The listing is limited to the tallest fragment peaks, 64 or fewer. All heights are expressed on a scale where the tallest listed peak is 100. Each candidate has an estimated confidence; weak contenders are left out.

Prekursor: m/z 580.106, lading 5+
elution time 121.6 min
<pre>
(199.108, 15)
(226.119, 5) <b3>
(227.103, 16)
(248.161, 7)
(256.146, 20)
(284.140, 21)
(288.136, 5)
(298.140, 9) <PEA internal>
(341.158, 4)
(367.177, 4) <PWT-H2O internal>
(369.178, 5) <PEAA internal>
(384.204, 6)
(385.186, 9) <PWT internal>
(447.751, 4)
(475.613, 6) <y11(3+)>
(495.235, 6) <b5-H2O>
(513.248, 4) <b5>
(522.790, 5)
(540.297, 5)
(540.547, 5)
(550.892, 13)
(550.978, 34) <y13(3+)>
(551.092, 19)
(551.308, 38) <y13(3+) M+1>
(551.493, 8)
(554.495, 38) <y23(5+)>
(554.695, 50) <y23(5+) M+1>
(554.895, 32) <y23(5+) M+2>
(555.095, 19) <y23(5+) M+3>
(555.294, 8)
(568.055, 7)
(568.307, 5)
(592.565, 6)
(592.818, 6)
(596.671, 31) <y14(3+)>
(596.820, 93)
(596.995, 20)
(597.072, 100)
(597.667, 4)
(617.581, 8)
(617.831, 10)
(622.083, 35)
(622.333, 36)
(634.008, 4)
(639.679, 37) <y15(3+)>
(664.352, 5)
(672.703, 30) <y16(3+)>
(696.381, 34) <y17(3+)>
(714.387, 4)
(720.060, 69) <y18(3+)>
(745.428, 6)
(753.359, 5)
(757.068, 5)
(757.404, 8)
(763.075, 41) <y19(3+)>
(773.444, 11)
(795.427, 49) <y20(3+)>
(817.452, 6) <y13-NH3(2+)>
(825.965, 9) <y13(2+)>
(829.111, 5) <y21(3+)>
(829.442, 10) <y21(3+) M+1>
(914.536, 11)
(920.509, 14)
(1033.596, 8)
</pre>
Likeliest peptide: AGPWTPEAAVEHPEAVRQLHREFLR [0.90]
Molecular formula: C130H198N40O36; Calculated mass: 2895.4892 Da; Intensity explained: 50%; Bonds covered: 12 of 24; Neutral mass: 2895.494 Da; Residues the ladder does not order: A1-G2, P13-E14, A15-R25

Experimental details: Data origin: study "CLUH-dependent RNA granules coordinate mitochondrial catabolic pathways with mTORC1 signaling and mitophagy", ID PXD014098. Sample: Mus musculus. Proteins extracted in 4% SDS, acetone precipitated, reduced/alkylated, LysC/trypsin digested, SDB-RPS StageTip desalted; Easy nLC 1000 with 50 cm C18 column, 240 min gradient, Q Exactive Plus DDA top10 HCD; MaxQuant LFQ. Conditions of this sample: material: primary hepatocytes; genotype: liver-specific Cluh knockout. Peptides were produced with trypsin as the protease. MS2 fragmentation method: HCD.